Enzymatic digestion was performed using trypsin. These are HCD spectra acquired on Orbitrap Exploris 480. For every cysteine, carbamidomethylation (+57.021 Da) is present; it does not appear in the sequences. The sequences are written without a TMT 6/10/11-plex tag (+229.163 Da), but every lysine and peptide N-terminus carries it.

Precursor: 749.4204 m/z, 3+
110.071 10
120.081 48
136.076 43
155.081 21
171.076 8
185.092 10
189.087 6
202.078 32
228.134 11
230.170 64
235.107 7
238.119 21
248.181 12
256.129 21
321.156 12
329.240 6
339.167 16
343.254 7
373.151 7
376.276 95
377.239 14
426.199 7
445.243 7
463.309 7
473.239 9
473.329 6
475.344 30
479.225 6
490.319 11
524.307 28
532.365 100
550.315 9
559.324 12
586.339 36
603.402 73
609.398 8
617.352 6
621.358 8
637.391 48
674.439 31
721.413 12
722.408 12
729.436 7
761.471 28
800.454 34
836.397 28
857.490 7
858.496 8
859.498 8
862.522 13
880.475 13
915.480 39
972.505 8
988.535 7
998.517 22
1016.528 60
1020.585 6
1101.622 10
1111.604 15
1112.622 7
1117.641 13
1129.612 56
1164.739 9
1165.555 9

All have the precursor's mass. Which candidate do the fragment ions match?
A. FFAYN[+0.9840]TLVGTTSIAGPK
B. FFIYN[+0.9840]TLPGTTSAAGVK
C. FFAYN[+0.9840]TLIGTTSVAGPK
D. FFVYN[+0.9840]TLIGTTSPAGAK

FFIYN[+0.9840]TLPGTTSAAGVK, choice B.

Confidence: very strong, 99%
Annotated peaks:
120.081  immonium F
136.076  immonium Y
155.081  internal PG
171.076  internal TS-H2O
189.087  internal TS
228.134  internal AGV
230.170  tag ion
238.119  internal PGT-H2O
256.129  internal PGT
376.276  y1
377.239  b1
475.344  y2
524.307  b2
532.365  y3
550.315  y10-H2O^2+
559.324  y10^2+
603.402  y4
609.398  a3
637.391  b3
674.439  y5
761.471  y6
800.454  b4
862.522  y7
915.480  b5
988.535  a6
998.517  b6-H2O
1016.528  b6
1020.585  y9
1101.622  a7
1111.604  b7-H2O
1117.641  y10
1129.612  b7